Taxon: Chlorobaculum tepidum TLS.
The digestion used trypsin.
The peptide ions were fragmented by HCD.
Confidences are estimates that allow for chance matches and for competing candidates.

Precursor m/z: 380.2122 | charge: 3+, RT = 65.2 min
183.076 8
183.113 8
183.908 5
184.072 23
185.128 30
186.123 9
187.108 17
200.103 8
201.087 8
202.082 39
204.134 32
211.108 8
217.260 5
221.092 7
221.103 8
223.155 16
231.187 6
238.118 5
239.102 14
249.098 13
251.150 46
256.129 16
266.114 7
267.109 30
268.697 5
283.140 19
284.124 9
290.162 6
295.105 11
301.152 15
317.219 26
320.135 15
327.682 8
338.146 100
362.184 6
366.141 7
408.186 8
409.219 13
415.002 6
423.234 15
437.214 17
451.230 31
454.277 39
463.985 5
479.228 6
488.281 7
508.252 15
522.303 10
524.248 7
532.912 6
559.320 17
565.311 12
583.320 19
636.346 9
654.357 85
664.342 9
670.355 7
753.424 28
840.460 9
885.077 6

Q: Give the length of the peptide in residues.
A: Its length is 11 residues.

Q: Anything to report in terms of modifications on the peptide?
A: No, none to report.

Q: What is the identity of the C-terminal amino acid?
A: K = lysine.

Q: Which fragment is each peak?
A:
204.134 y2
317.219 y3
454.277 y4
583.320 y5
654.357 y6
327.682 y6++
753.424 y7
840.460 y8
185.128 b2
186.123 y2-H2O
187.108 y2-NH3
565.311 y5-H2O
636.346 y6-H2O
283.140 int. NSV-H2O
301.152 int. NSV
320.135 int. AEH-H2O
338.146 int. AEH
437.214 int. VAEH
451.230 int. AEHL

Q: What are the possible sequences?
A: AINSVAEHLGK, near certain, 99%

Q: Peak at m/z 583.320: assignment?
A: mz=583.320; ion=y5; description=the last 5 residues (EHLGK), charge 1+

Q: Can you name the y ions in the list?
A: y2, y3, y4, y5, y6, y7 and y8.

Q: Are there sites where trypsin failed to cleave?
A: No missed cleavages.